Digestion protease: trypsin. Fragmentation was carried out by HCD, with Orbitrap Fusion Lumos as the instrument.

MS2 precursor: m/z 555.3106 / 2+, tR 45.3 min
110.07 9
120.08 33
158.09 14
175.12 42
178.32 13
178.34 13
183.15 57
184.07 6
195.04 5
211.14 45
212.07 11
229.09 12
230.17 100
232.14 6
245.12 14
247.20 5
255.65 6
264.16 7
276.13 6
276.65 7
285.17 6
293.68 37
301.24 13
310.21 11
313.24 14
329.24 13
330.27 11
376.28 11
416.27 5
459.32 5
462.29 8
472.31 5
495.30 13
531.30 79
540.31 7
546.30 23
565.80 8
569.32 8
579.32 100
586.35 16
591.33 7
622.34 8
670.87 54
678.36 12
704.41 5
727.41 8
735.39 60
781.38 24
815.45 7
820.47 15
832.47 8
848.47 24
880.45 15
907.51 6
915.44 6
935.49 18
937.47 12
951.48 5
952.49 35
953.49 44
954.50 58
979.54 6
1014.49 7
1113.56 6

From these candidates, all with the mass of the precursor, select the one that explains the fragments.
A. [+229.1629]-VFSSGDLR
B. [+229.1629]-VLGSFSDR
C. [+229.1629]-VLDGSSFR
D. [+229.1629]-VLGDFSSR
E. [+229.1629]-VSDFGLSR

Option E. Matching b and y ions: 4 for A, 5 for B, 4 for C, 5 for D and 9 for E.

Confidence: 99%
Peak identities: 175.12 (y(1)+); 579.32 (y(5)+); 781.38 (y(7)+); 329.24 (b(1)+); 416.27 (b(2)+); 531.30 (b(3)+); 678.36 (b(4)+); 735.39 (b(5)+); 848.47 (b(6)+); 158.09 (y(1)-NH3+); 245.12 (y(2)-NH3+); 301.24 (a(1)+); 546.30 (precursor-H2O++); 120.08 (imm(F)); 230.17 (cleaved tag)